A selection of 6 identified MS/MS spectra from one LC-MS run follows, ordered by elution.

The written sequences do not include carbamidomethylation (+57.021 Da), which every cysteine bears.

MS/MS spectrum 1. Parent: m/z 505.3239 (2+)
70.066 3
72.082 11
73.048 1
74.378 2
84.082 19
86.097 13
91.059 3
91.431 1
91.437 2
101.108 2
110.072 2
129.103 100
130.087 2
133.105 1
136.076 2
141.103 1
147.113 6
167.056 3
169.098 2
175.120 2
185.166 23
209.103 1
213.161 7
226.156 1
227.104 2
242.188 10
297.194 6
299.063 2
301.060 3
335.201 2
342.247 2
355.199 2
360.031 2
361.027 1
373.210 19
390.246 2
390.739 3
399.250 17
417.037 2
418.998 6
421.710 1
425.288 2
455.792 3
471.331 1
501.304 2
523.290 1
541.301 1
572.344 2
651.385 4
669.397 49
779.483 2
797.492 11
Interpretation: VLKPAKPEK
Posterior probability: 99%
Other contenders: none
Modified residues: none
Theoretical neutral mass: 1008.6332 Da
Precursor error: +0.1 ppm
Share of listed intensity explained: 89%
Annotated peaks: 70.066 [Imm-P]; 72.082 [Imm-V]; 84.082 [Imm-K-NH3]; 86.097 [Imm-L/I]; 101.108 [Imm-K]; 129.103 [y(1)-H2O]; 130.087 [y(1)-NH3]; 141.103 [PA-CO internal]; 147.113 [y(1)]; 169.098 [PA internal]; 185.166 [a(2)]; 213.161 [b(2)]; 226.156 [KP internal]; 227.104 [PE internal]; 242.188 [LK internal]; 297.194 [KPA internal]; 335.201 [y(6)++]; 355.199 [y(3)-H2O]; 373.210 [y(3)]; 390.246 [y(7)-H2O++]; 390.739 [y(7)-NH3++]; 399.250 [y(7)++]; 425.288 [KPAK internal]; 455.792 [y(8)++]; 501.304 [y(4)]; 523.290 [PAKPE internal]; 572.344 [y(5)]; 651.385 [y(6)-H2O]; 669.397 [y(6)]; 779.483 [y(7)-H2O]; 797.492 [y(7)]

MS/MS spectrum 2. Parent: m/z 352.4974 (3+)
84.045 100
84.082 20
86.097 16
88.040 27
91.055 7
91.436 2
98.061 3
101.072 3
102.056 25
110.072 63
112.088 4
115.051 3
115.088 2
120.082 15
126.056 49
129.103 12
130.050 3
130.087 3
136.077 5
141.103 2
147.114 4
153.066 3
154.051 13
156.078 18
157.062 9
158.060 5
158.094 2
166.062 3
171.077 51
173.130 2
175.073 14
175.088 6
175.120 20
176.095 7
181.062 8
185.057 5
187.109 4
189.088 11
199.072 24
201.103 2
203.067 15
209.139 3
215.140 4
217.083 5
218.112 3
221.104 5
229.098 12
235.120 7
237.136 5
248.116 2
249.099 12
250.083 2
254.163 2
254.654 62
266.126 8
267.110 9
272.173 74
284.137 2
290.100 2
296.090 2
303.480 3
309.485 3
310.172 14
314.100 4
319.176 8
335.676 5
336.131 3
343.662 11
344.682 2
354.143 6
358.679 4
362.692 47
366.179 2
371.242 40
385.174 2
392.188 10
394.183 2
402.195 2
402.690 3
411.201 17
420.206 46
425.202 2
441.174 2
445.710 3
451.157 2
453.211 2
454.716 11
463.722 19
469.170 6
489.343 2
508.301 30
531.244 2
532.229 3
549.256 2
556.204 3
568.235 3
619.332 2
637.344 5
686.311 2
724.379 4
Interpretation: ESDSEHVPR
Posterior probability: 99%
Other contenders: none
Modified residues: none
Theoretical neutral mass: 1054.4680 Da
Precursor error: +2.3 ppm
Share of listed intensity explained: 65%
Annotated peaks: 84.045 [Imm-E-H2O]; 88.040 [Imm-D]; 102.056 [a(1)]; 110.072 [Imm-H]; 112.088 [Imm-R-NH3]; 158.094 [y(1)-NH3]; 175.073 [SD-CO internal]; 175.120 [y(1)]; 185.057 [SD-H2O internal]; 189.088 [a(2)]; 199.072 [b(2)-H2O]; 203.067 [SD internal]; 209.139 [HV-CO internal]; 217.083 [b(2)]; 237.136 [HV internal]; 249.099 [EH-H2O internal]; 254.163 [y(2)-H2O]; 254.654 [y(4)++]; 267.110 [EH internal]; 272.173 [y(2)]; 290.100 [SDS internal]; 309.485 [y(8)+++]; 310.172 [y(5)-H2O++]; 314.100 [b(3)-H2O]; 319.176 [y(5)++]; 336.131 [SEH-H2O internal]; 354.143 [SEH internal]; 362.692 [y(6)++]; 366.179 [EHV internal]; 371.242 [y(3)]; 411.201 [y(7)-H2O++]; 420.206 [y(7)++]; 453.211 [SEHV internal]; 454.716 [y(8)-H2O++]; 463.722 [y(8)++]; 469.170 [DSEH internal]; 508.301 [y(4)]; 619.332 [y(5)-H2O]; 637.344 [y(5)]; 724.379 [y(6)]

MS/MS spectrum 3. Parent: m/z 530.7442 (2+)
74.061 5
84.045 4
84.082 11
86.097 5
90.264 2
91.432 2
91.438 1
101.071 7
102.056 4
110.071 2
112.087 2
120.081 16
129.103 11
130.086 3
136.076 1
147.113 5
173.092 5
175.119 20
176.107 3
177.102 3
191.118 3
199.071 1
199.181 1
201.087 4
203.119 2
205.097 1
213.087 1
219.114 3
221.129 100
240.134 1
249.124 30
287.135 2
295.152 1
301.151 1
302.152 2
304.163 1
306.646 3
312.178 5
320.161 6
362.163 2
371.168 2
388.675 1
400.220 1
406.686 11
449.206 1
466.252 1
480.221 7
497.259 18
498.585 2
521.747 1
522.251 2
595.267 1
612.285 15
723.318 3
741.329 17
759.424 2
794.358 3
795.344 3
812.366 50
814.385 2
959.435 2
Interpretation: TFAEDGQHR
Posterior probability: 99%
Other contenders: none
Modified residues: none
Theoretical neutral mass: 1059.4734 Da
Precursor error: +0.4 ppm
Share of listed intensity explained: 83%
Annotated peaks: 74.061 [a(1)]; 84.045 [Imm-E-H2O]; 101.071 [Imm-Q]; 102.056 [Imm-E]; 110.071 [Imm-H]; 112.087 [Imm-R-NH3]; 120.081 [Imm-F]; 173.092 [AE-CO internal]; 175.119 [y(1)]; 191.118 [FA-CO internal]; 201.087 [AE internal]; 219.114 [FA internal]; 221.129 [a(2)]; 249.124 [b(2)]; 295.152 [y(2)-NH3]; 302.152 [b(3)-H2O]; 306.646 [y(5)++]; 312.178 [y(2)]; 320.161 [b(3)]; 362.163 [y(6)-H2O++]; 371.168 [y(6)++]; 406.686 [y(7)++]; 449.206 [b(4)]; 480.221 [y(8)++]; 497.259 [y(4)]; 612.285 [y(5)]; 723.318 [y(6)-H2O]; 741.329 [y(6)]; 794.358 [y(7)-H2O]; 795.344 [y(7)-NH3]; 812.366 [y(7)]; 959.435 [y(8)]

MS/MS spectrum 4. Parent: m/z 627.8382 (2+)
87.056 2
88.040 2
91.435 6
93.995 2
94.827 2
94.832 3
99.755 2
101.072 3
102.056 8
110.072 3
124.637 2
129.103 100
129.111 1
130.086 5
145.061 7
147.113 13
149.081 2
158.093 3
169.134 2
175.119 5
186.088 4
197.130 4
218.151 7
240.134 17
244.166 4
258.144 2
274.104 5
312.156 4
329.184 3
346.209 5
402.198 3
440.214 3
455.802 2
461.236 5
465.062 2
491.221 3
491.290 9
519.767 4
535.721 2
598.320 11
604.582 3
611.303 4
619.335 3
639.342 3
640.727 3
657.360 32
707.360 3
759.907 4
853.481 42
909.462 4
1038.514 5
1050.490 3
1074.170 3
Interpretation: SGEKPVPVDQAK
Posterior probability: 99%
Other contenders: none
Modified residues: none
Theoretical neutral mass: 1253.6616 Da
Precursor error: +0.2 ppm
Share of listed intensity explained: 77%
Annotated peaks: 88.040 [Imm-D]; 101.072 [Imm-Q]; 102.056 [Imm-E]; 129.103 [y(1)-H2O]; 130.086 [y(1)-NH3]; 145.061 [b(2)]; 147.113 [y(1)]; 169.134 [PV-CO internal]; 197.130 [PV internal]; 218.151 [y(2)]; 240.134 [EK-H2O internal]; 258.144 [EK internal]; 274.104 [b(3)]; 312.156 [PVD internal]; 329.184 [y(6)++]; 346.209 [y(3)]; 402.198 [b(4)]; 440.214 [PVDQ internal]; 461.236 [y(4)]; 491.290 [y(9)++]; 598.320 [b(6)]; 639.342 [y(6)-H2O]; 657.360 [y(6)]; 853.481 [y(8)]; 909.462 [b(9)]

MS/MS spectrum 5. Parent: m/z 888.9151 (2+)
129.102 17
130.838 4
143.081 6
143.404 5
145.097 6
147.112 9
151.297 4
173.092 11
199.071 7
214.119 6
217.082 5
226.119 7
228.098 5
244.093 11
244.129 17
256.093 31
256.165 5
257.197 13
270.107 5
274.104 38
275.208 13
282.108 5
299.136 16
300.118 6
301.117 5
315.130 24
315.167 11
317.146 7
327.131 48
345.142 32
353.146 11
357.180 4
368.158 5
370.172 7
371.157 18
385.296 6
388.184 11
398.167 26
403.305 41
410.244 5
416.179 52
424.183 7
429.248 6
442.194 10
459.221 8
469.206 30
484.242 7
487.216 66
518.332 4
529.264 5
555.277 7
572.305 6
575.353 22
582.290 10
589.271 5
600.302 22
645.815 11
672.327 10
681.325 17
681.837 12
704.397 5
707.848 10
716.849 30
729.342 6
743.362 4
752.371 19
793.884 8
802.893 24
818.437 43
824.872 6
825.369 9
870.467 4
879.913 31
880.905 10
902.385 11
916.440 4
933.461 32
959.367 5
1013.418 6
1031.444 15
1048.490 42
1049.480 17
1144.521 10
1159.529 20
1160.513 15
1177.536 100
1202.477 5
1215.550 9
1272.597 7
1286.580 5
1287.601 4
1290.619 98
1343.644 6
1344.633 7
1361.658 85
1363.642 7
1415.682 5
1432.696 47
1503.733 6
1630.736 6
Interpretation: GDTAAALEDDNEGDKKK
Posterior probability: 99%
Other contenders: none
Modified residues: none
Theoretical neutral mass: 1775.8174 Da
Precursor error: -1.0 ppm
Share of listed intensity explained: 82%
Annotated peaks: 129.102 [y(1)-H2O]; 143.081 [AA internal]; 145.097 [TA-CO internal]; 147.112 [y(1)]; 173.092 [TA internal]; 199.071 [DT-H2O internal]; 214.119 [AAA internal]; 217.082 [DT internal]; 244.093 [NE internal]; 244.129 [DK internal]; 256.093 [b(3)-H2O]; 256.165 [AAL internal]; 257.197 [y(2)-H2O]; 274.104 [b(3)]; 275.208 [y(2)]; 301.117 [NEG internal]; 315.167 [TAAA internal]; 317.146 [a(4)]; 327.131 [b(4)-H2O]; 345.142 [b(4)]; 385.296 [y(3)-H2O]; 388.184 [a(5)]; 398.167 [b(5)-H2O]; 403.305 [y(3)]; 416.179 [b(5)]; 429.248 [GDKK internal]; 459.221 [a(6)]; 469.206 [b(6)-H2O]; 487.216 [b(6)]; 518.332 [y(4)]; 572.305 [a(7)]; 575.353 [y(5)]; 582.290 [b(7)-H2O]; 589.271 [y(10)++]; 600.302 [b(7)]; 645.815 [y(11)++]; 672.327 [y(12)-H2O++]; 681.325 [y(12)++]; 704.397 [y(6)]; 707.848 [y(13)-H2O++]; 716.849 [y(13)++]; 729.342 [b(8)]; 743.362 [y(14)-H2O++]; 752.371 [y(14)++]; 793.884 [y(15)-H2O++]; 802.893 [y(15)++]; 818.437 [y(7)]; 879.913 [p-H2O++]; 916.440 [y(8)-NH3]; 933.461 [y(8)]; 1048.490 [y(9)]; 1159.529 [y(10)-H2O]; 1160.513 [y(10)-NH3]; 1177.536 [y(10)]; 1202.477 [b(12)]; 1272.597 [y(11)-H2O]; 1290.619 [y(11)]; 1343.644 [y(12)-H2O]; 1344.633 [y(12)-NH3]; 1361.658 [y(12)]; 1415.682 [y(13)-NH3]; 1432.696 [y(13)]; 1503.733 [y(14)]; 1630.736 [b(16)]

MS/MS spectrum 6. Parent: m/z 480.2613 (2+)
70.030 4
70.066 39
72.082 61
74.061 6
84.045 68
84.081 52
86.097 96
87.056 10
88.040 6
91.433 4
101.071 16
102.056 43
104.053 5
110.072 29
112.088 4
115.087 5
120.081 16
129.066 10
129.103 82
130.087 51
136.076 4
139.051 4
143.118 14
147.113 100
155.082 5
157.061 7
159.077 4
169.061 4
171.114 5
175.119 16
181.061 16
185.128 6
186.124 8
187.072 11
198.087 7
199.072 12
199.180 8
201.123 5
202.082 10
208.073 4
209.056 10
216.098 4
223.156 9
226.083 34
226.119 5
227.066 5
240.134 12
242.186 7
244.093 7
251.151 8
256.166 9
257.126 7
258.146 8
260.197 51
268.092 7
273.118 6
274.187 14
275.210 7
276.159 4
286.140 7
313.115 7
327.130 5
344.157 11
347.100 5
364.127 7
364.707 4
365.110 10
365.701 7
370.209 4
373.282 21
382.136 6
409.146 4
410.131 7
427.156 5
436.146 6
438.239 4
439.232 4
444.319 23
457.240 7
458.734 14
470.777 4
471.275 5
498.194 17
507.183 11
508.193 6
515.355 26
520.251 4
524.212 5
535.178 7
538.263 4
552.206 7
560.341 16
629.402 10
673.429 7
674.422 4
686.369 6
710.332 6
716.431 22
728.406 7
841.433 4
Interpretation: ENSNAAIIK
Posterior probability: 99%
Other contenders: none
Modified residues: none
Theoretical neutral mass: 958.5084 Da
Precursor error: -0.3 ppm
Share of listed intensity explained: 55%
Annotated peaks: 84.045 [Imm-E-H2O]; 84.081 [Imm-K-NH3]; 86.097 [Imm-L/I]; 87.056 [Imm-N]; 102.056 [a(1)]; 129.103 [y(1)-H2O]; 130.087 [y(1)-NH3]; 147.113 [y(1)]; 216.098 [a(2)]; 226.083 [b(2)-H2O]; 227.066 [b(2)-NH3]; 242.186 [y(2)-H2O]; 244.093 [b(2)]; 256.166 [AAI internal]; 257.126 [NAA internal]; 260.197 [y(2)]; 273.118 [SNA internal]; 313.115 [b(3)-H2O]; 344.157 [SNAA internal]; 370.209 [NAAI internal]; 373.282 [y(3)]; 427.156 [b(4)-H2O]; 444.319 [y(4)]; 498.194 [b(5)-H2O]; 515.355 [y(5)]; 629.402 [y(6)]; 716.431 [y(7)]

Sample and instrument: The sample is from Mus musculus. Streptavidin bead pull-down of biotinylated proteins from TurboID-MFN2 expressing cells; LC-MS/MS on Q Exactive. Experimental condition: strain: B16F10; material: cells; genotype: stable expression of TurboID-MFN2; extract: streptavidin pull-down of biotinylated proteins. The digest was prepared with trypsin. Mass spectrometer Q Exactive, fragmentation HCD.